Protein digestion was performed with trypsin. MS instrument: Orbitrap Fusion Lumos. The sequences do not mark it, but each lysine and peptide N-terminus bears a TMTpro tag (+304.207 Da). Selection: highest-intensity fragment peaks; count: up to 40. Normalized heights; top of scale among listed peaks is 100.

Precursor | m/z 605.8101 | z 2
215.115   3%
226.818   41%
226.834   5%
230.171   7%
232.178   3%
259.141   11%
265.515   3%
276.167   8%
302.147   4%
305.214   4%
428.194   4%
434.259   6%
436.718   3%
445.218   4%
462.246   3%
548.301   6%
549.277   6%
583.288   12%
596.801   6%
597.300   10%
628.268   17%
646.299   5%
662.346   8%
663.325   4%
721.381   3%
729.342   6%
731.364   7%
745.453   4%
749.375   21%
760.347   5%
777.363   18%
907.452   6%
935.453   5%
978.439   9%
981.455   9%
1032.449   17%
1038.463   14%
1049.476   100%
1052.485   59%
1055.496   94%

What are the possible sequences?
ENNSWTR - 0.99

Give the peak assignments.
276.167,y2
462.246,y3
549.277,y4
663.325,y5
777.363,y6
434.259,b1
548.301,b2
662.346,b3
749.375,b4
935.453,b5
259.141,y2-17
445.218,y3-17
646.299,y5-17
760.347,y6-17
731.364,b4-18
721.381,a4
596.801,prec-18^2+
597.300,prec-17^2+
305.214,intact tag

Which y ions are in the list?
y2, y3, y4, y5 and y6.

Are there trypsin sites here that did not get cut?
No.

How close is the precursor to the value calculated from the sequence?
The theoretical value, m/z 605.8104, yields a relative error of -0.5 ppm.

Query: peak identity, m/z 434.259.
Ion: b1. m/z: 434.259. Corresponds to the first residue (E), charge 1+.